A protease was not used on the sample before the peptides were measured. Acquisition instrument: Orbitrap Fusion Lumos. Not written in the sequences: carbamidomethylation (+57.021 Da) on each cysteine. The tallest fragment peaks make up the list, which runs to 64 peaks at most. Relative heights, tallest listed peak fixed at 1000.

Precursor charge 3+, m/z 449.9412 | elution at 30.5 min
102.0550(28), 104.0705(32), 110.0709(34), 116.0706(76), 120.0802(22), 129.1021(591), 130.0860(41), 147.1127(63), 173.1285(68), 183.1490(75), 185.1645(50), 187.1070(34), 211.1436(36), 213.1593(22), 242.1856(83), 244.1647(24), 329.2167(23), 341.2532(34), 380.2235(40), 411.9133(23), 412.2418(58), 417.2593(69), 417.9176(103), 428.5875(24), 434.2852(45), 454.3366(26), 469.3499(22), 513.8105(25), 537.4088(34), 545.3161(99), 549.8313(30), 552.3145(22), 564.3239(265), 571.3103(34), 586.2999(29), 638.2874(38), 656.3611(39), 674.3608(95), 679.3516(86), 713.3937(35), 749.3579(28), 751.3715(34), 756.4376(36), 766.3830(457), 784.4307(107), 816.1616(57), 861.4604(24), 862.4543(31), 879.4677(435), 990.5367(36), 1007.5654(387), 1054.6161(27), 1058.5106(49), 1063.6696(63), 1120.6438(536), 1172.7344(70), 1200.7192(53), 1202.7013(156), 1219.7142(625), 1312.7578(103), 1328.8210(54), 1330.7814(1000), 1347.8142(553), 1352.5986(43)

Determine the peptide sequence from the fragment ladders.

In neutral form, the 3+ precursor at m/z 449.9412 has a mass of 1346.802 Da.

y ladder, starting at 19.018 for water plus a proton, read from the C-terminus:
y1 147.1127: +128.0949 = K
y(n) 564.3239: +417.2112 = an unassigned stretch
y(n) 679.3516: +115.0277 = D
y(n) 766.3830: +87.0314 = S
y(n) 879.4677: +113.0847 = L/I
y(n) 1007.5654: +128.0977 = K
y(n) 1120.6438: +113.0784 = L/I
y(n) 1219.7142: +99.0704 = V
What is left from the last y ion to MH+: 128.09 = K

From the N-terminus, the b series, with one proton (1.007) as its origin:
b(n) 341.2532: +340.2459 = an unassigned stretch
b(n) 469.3499: +128.0967 = K

From these steps alone: KVLKLSD[417.2112]K. Any L could be I.

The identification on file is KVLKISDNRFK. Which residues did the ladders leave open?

The gap of 417.2112 is NRF, calculated 417.212.
Peptide mass: 1346.803 Da (calculated).

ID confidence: 0.99
What each peak is:
imm F 120.08
y1-H2O 129.10
y1-NH3 130.09
y1 147.11
internal VL-CO 185.16
b2-NH3 211.14
internal VL 213.16
internal LK 242.19
internal KIS 329.22
b3 341.25
internal VLKI 454.34
b4 469.35
y9-NH3++ 552.31
y4 564.32
y5 679.35
y6-NH3 749.36
y6 766.38
y7-H2O 861.46
y7 879.47
y8-NH3 990.54
y8 1007.57
y9 1120.64
y10 1219.71
precursor 1347.81